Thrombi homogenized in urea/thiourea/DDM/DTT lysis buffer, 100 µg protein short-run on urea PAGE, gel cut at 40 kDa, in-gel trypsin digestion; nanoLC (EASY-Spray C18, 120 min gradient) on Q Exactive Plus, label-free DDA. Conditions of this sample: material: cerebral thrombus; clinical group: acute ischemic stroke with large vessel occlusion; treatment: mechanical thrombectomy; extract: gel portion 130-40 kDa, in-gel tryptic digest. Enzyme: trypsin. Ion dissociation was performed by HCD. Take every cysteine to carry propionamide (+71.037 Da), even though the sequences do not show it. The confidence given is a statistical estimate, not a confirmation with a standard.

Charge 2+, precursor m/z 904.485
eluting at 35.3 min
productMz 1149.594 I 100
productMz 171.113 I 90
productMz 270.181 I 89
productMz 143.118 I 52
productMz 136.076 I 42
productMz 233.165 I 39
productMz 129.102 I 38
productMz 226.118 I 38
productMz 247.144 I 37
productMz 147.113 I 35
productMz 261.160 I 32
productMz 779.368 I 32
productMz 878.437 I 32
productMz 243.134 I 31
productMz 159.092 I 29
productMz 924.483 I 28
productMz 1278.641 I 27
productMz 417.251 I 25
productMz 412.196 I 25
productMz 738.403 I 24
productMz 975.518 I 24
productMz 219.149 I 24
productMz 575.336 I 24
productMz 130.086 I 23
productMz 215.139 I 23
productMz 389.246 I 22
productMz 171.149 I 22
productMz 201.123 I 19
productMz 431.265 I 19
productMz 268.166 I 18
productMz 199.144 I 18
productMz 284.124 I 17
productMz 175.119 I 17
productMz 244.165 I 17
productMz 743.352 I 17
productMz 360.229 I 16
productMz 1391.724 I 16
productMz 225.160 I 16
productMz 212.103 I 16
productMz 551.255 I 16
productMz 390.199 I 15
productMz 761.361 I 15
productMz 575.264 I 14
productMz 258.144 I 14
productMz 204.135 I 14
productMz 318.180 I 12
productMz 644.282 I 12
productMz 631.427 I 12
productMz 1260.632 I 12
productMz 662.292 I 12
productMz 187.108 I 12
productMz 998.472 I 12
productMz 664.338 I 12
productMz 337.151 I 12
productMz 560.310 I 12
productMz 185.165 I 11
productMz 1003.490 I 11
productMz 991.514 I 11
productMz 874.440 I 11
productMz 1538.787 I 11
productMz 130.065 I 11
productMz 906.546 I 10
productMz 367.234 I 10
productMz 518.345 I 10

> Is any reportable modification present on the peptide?
No modifications to list.

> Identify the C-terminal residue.
K = lysine.

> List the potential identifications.
AVVFLEPQWYSVLEK (0.99)

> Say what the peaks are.
y1-H2O at 129.102, y1-NH3 at 130.086, imm Y at 136.076, a2 at 143.118, y1 at 147.113, imm W at 159.092, b2 at 171.113, int VV-CO at 171.149, int SV at 187.108, int VV at 199.144, int LE-CO at 215.139, int VF-CO at 219.149, int PQ at 226.118, int FL-CO at 233.165, int LE at 243.134, int VF at 247.144, y2-H2O at 258.144, int FL at 261.160, b3 at 270.181, int VFL at 360.229, int PQW at 412.196, b4 at 417.251, int PQWY at 575.264, y5 at 575.336, int PQWYS at 662.292, y6 at 738.403, int PQWYSV at 761.361, y7 at 924.483, y9 at 1149.594, y10-H2O at 1260.632, y10 at 1278.641, y11 at 1391.724, y12 at 1538.787